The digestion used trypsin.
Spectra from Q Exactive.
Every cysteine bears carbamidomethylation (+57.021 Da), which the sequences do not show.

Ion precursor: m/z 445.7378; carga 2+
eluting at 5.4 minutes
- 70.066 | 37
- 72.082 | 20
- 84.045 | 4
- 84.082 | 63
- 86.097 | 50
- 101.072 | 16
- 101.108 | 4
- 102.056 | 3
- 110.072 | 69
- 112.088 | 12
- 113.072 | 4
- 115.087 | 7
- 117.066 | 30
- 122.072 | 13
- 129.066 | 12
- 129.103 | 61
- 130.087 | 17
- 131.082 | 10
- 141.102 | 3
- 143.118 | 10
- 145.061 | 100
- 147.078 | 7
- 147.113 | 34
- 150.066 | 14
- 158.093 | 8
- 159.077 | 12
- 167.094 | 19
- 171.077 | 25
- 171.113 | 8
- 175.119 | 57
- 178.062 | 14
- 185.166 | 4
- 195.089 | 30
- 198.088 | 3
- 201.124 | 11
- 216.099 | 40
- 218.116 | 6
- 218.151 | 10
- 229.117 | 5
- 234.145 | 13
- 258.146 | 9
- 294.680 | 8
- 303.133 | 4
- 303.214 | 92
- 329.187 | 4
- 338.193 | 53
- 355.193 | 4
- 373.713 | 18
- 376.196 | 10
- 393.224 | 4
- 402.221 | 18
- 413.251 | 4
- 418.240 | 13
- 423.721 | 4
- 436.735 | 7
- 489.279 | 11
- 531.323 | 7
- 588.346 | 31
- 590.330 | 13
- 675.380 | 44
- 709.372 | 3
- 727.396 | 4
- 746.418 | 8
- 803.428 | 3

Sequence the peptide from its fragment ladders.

The neutral mass of the precursor (m/z 445.7378, 2+) is 889.461 Da.

Starting from water plus a proton (19.018), the y series reads from the C-terminus:
y1 175.119: +156.101 = R
y2 303.214: +128.095 = K
y3 418.240: +115.026 = D
y4 531.323: +113.083 = L/I
y5 588.346: +57.023 = G
y6 675.380: +87.034 = S
y7 746.418: +71.038 = A
y8 803.428: +57.010 = G
Spacing between the final y ion and MH+: 87.04 = S

b series, read from the N-terminus, beginning at a proton (1.007):
b2 145.061: +144.054 = a gap consistent with G + S
b3 216.099: +71.038 = A
b4 303.133: +87.034 = S

Record: peptide SGASGLDKR, matched; mass 889.462 Da, calculated. Caveat: nothing in these steps tells L from I.

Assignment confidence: 0.99
Annotation:
175.119 → y1 +R
303.214 → y2 +K
418.240 → y3 +D
531.323 → y4 +L
588.346 → y5 +G
294.680 → y5^2
675.380 → y6 +S
338.193 → y6^2
746.418 → y7 +A
373.713 → y7^2
803.428 → y8 +G
402.221 → y8^2
145.061 → b2 +SG
216.099 → b3 +A
303.133 → b4 +S
158.093 → y1-NH3
329.187 → y6-H2O^2
393.224 → y8-H2O^2
198.088 → b3-H2O
117.066 → a2
436.735 → precursor-H2O^2
101.072 → GA-CO internal
129.066 → GA internal
131.082 → AS-CO internal
143.118 → GL-CO internal
159.077 → AS internal
171.113 → GL internal
201.124 → LD-CO internal
229.117 → LD internal
258.146 → SGL internal
84.082 → imm. K-NH3
86.097 → imm. L/I
101.108 → imm. K
112.088 → imm. R-NH3